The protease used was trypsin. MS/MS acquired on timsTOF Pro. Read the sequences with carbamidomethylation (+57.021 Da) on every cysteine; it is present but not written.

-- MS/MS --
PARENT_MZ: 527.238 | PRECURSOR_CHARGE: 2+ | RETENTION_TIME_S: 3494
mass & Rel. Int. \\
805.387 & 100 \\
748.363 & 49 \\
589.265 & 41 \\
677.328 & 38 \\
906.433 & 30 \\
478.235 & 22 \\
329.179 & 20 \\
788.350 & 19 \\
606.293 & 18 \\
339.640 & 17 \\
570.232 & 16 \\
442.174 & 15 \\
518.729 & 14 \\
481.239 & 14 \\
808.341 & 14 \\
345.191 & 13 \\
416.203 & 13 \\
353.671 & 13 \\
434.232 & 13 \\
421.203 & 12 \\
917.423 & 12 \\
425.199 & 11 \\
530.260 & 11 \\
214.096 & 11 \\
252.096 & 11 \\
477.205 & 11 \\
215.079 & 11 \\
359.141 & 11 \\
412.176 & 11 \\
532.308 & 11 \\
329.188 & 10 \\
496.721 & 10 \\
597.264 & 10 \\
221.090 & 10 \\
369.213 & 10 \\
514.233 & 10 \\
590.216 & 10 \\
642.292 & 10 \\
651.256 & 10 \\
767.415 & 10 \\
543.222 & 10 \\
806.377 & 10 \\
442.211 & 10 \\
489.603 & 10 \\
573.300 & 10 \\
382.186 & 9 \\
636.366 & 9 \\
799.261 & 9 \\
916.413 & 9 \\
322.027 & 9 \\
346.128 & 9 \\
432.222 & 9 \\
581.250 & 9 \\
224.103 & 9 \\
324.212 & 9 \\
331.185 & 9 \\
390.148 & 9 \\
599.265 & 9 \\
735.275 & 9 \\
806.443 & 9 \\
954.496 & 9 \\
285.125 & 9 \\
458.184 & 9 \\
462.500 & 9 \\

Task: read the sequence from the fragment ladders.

The neutral mass of the precursor (m/z 527.238, 2+) is 1052.461 Da.

y ions in order from the C-terminus, measured from water plus a proton (19.018):
y? 478.235: +459.217 = a gap that this step does not resolve
y? 606.293: +128.058 = Q
y? 677.328: +71.035 = A
y? 748.363: +71.035 = A
y? 805.387: +57.024 = G
y? 906.433: +101.046 = T
MH+ minus the last y ion: 147.04 = M(+15.99)

Reading, N- to C-terminus: M(+15.99)TGAAQ<459.217> (unresolved stretches are given as masses).

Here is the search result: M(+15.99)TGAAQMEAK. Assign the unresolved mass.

Gap 459.217 -> MEAK (459.215)
The peptide's calculated mass is 1052.463 Da.

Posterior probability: 99%
Ion assignments:
329.18 → y3-H2O
359.14 → b4-H2O
478.24 → y4
518.73 → p-NH3 2+
589.27 → y5-NH3
606.29 → y5
677.33 → y6
748.36 → y7
788.35 → y8-NH3
805.39 → y8
906.43 → y9